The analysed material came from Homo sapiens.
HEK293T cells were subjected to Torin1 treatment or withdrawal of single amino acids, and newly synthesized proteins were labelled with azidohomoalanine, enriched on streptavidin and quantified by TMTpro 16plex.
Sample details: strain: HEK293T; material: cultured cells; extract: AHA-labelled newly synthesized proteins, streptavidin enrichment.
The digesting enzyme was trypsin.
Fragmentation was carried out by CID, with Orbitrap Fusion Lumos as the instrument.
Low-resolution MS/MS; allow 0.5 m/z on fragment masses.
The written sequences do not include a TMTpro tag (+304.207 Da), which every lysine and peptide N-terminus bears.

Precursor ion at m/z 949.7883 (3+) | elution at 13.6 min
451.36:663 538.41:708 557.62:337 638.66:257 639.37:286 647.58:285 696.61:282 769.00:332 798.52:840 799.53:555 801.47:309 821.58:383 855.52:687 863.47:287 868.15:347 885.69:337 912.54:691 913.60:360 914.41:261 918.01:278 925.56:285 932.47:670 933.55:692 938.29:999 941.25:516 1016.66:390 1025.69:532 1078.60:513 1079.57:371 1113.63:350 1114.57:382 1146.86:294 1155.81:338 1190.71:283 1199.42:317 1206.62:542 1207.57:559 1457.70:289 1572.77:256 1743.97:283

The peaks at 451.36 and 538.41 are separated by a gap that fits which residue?
The gap comes to 87.05. The residue that fits is serine (S), residue mass 87.03.

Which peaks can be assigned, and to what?
451.36 y1, 538.41 y2, 557.62 y9^2, 638.66 y10^2, 647.58 b9^2, 696.61 y11^2, 798.52 y4, 799.53 y4 13C, 821.58 y13^2, 855.52 y5, 863.47 b5, 868.15 b12^2, 885.69 y14^2, 912.54 y6, 913.60 y6 13C, 932.47 b6-H2O, 1016.66 b17-H2O^2, 1025.69 b17^2, 1078.60 b7, 1079.57 b7 13C, 1113.63 y9, 1114.57 y18^2, 1146.86 b19-H2O^2, 1155.81 b19^2, 1199.42 b20^2, 1206.62 b8

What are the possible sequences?
SIDDQSQQSYDYGGSGGPYSK
Posterior probability: 99%
Alternative assignments: none in contention